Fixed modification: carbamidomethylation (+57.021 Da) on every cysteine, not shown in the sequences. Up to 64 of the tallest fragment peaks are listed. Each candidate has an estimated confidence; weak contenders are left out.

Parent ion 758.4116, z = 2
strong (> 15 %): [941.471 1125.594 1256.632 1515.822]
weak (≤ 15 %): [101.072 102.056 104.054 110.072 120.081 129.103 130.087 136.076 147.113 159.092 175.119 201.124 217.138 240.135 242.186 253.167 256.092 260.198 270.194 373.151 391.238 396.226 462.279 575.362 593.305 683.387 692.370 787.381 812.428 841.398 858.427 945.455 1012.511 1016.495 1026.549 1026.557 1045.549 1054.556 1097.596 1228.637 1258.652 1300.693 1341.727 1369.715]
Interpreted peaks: 147.11 -> y1, 260.20 -> y2, 391.24 -> y3, 462.28 -> y4, 575.36 -> y5, 270.19 -> b2, 683.39 -> b6, 812.43 -> b7, 941.47 -> b8, 1054.56 -> b9, 1125.59 -> b10, 1256.63 -> b11, 1369.72 -> b12, 129.10 -> y1-H2O, 130.09 -> y1-NH3, 242.19 -> y2-H2O, 945.46 -> y8-NH3, 1228.64 -> y11-H2O, 253.17 -> b2-NH3, 1026.56 -> a9, 1097.60 -> a10, 1341.73 -> a12, 1515.82 -> parent, 101.07 -> imm Q, 102.06 -> imm E, 104.05 -> imm M
Matches:
1) LRQGVEEELAMLK [0.99]
Modifications: none
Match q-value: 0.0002
Taxon: Trypanosoma brucei
Order not fixed by the main ion series: L1-R2, Q3-E6

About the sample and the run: Sample source (organism): Trypanosoma brucei. Experimental condition: material: cells; time: bloodstream form. Digestion of the proteins employed trypsin. Mass spectrometer used: Q Exactive. Charge deconvolution was applied to those fragments whose charge was readable.